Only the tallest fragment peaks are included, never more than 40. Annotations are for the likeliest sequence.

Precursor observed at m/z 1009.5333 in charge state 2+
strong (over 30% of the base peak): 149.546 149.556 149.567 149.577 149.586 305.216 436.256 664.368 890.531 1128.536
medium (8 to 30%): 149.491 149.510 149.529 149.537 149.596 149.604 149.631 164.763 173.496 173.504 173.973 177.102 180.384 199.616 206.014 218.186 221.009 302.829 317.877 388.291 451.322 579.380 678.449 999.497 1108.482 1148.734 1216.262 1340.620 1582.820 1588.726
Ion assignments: y1 +K[+304.2071] = 451.322, y2 +Q = 579.380, y3 +V = 678.449, y5 +PD = 890.531, y11 = 1582.820, b1 +[+304.2071]-M = 436.256, b3 +ID = 664.368, b6 +MGF = 999.497, b7 +E = 1128.536, b9 +PD = 1340.620, tag ion = 305.216
Best candidate: [+304.2071]-MIDMGFEPDVQK[+304.2071] [high, 99%]
Calculated mass: 2017.0510 Da; Share of listed intensity explained: 34%; Protein match: Probable ATP-dependent RNA helicase DDX23 (Ddx23, D3Z0M9); Observed mass: 2017.052 Da

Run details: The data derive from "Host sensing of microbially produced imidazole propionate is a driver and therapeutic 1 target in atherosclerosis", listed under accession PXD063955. The sample was taken from Mus musculus. Protein digestion was performed with trypsin. Instrument: Orbitrap Fusion; fragmentation: HCD.